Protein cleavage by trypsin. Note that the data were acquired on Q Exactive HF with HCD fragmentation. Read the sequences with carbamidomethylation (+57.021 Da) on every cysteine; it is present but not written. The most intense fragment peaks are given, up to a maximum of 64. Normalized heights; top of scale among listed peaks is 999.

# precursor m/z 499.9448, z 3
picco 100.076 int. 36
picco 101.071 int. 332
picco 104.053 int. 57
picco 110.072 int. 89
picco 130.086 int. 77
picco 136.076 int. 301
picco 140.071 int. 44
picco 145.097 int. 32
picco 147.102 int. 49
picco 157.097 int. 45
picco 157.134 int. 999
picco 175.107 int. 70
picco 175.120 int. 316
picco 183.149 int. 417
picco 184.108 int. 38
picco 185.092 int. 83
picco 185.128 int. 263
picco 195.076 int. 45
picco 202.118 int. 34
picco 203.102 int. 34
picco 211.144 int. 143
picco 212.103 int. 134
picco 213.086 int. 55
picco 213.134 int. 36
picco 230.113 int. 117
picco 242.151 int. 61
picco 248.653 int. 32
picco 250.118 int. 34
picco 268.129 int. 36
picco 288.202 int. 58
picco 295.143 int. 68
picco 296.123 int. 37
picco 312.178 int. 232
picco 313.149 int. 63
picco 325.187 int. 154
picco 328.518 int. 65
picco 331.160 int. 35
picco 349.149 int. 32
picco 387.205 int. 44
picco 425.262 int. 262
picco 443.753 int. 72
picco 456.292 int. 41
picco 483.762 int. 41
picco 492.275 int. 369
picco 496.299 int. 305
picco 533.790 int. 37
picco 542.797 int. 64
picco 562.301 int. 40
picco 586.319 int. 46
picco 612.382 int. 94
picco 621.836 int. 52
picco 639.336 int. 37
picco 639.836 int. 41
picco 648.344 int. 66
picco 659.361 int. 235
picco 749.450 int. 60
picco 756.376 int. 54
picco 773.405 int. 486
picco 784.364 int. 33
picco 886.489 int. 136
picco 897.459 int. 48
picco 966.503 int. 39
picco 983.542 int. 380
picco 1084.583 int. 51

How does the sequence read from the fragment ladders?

Precursor m/z = 499.9448, charge = 3+, neutral mass = 1496.813 Da.

We read the y series from the C-terminus, starting from water plus a proton (19.018):
y1 175.120: +156.102 = R
y2 312.178: +137.058 = H
y3 425.262: +113.084 = L/I
y4 496.299: +71.037 = A
y5 659.361: +163.062 = Y
y6 773.405: +114.044 = N
y7 886.489: +113.084 = L/I
y8 983.542: +97.053 = P
y9 1084.583: +101.041 = T
The last y ion falls 413.24 short of MH+, which corresponds to a gap (residues unknown)

Putting the steps together: <gap 413.24>TPLNYALHR. This is not a full sequence. L is written for L/I.

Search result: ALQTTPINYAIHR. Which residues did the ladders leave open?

ALQT accounts for the 413.24 gap (calc. 413.227).
Its calculated mass is 1496.810 Da, and the precursor gives 1496.813.

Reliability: secure, 99%
Fragment ions:
mz,ion
175.120,y1
312.178,y2
425.262,y3
213.134,y3++
496.299,y4
248.653,y4++
659.361,y5
773.405,y6
387.205,y6++
886.489,y7
983.542,y8
492.275,y8++
1084.583,y9
542.797,y9++
185.128,b2
756.376,y6-NH3
483.762,y8-NH3++
533.790,y9-H2O++
648.344,y11-H2O++
157.134,a2
175.107,internal TT-CO
183.149,internal PI-CO
185.092,internal TT-H2O
202.118,internal QT-CO
203.102,internal TT
211.144,internal PI
212.103,internal QT-H2O
230.113,internal QT
242.151,internal LQ
313.149,internal QTT-H2O
325.187,internal PIN
331.160,internal QTT
349.149,internal NYA
101.071,imm. Q
110.072,imm. H
136.076,imm. Y